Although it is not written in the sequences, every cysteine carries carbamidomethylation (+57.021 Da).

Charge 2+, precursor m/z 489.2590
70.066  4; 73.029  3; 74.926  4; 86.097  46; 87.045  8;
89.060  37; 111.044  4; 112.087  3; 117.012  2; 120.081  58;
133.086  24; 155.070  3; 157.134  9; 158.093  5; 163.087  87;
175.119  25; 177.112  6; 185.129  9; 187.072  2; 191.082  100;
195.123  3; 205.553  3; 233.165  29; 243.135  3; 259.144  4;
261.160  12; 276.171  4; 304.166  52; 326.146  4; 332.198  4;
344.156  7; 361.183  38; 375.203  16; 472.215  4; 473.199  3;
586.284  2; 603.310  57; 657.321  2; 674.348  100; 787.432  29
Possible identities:
- [Carbamyl]-FLALEGER (0.90)
Modifications: carbamylation on the N-terminus | Monoisotopic mass: 976.4978 Da | Precursor mass error: +5.8 ppm | Share of listed intensity explained: 81% | Bonds covered: 6 of 7 | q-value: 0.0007 | Source protein: Uncharacterized protein (NITINOP_2434, A0A0S4KW47) | Protein's organism: Candidatus Nitrospira
Interpreted peaks:
175.119: y1
361.183: y3
603.310: y5
787.432: y7
191.082: b1
304.166: b2
375.203: b3
674.348: b6
158.093: y1-NH3
344.156: y3-NH3
472.215: y4-H2O
473.199: y4-NH3
586.284: y5-NH3
657.321: y6-NH3
163.087: a1
276.171: a2
157.134: int LA-CO
185.129: int LA
187.072: int EG
243.135: int LE
86.097: immonium L/I
112.087: immonium R-NH3
120.081: immonium F

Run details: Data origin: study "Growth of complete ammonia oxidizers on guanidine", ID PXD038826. The sample analysed here came from Candidatus Nitrospira inopinata. Proteins were subjected to digestion with trypsin. Note that the data were acquired on Q Exactive HF with HCD fragmentation.